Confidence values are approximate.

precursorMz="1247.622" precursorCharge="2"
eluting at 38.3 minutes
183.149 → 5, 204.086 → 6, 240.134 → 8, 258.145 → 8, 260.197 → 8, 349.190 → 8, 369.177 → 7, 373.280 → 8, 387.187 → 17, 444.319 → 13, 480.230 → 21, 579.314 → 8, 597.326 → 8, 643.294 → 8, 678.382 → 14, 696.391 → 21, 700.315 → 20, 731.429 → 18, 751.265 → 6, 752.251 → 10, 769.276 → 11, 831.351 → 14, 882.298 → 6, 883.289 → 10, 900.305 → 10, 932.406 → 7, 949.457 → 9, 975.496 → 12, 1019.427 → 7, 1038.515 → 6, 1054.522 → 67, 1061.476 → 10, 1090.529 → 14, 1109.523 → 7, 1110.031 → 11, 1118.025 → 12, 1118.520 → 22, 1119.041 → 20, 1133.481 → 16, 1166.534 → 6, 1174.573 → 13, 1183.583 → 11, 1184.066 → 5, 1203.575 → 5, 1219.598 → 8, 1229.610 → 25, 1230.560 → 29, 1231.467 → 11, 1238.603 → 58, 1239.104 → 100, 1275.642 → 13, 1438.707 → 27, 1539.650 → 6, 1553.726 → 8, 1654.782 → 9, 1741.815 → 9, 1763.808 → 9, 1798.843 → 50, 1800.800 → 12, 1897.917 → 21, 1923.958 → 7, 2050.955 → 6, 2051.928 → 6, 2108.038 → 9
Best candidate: EKEPIVGSTDYGKDEDSAEALLK
Confidence: 99%
PTMs: none; Formula: C107H172N26O42; Intensity explained: 69%; From protein: Spectrin alpha chain, non-erythrocytic 1 (SPTAN1, Q13813); Taxon: Homo sapiens; Measured neutral mass: 2493.229 Da; Residues whose order the peaks leave open: E1-K2, P4-I5, G12-K13, E15-D16, S17-E19
Peak labels: y2 +LK (260.197), y3 +L (373.280), y4 +A (444.319), y7 +SAE (731.429), y9 +ED (975.496), y10 +D (1090.529), y12 +GK (1275.642), y13 +Y (1438.707), y14 +D (1553.726), y15 +T (1654.782), y16 +S (1741.815), y17 +G (1798.843), y18 +V (1897.917), y18^2 (949.457), y20 +PI (2108.038), y20^2 (1054.522), y21^2 +E (1119.041), b2 +EK (258.145), b3 +E (387.187), b5 +PI (597.326), b6 +V (696.391), b11 (1219.598), b16 (1763.808), b20^2 (1061.476), b21^2 +L (1118.025), b22^2 +L (1174.573), y21-H2O^2 (1110.031), b2-H2O (240.134), b3-H2O (369.177), b5-H2O (579.314), b6-H2O (678.382), b10-H2O (1038.515), p-H2O^2 (1238.603), p-NH3^2 (1239.104), int YGK (349.190), b21^2+i (1118.520)

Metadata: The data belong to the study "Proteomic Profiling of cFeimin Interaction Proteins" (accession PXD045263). Material from Homo sapiens was analysed. The sample: strain: HSkMC; material: skeletal muscle cells; genotype: overexpression of Flag-tagged cFeimin; treatment: adenoviral infection; bait Flag-cFeimin; time: 48 h differentiation; extract: anti-Flag (DYKDDDK) agarose pull-down; fraction: gel region 75-150 kDa. The peptides result from digestion with trypsin. For these measurements the instrument was Orbitrap Fusion and fragmentation was done by HCD.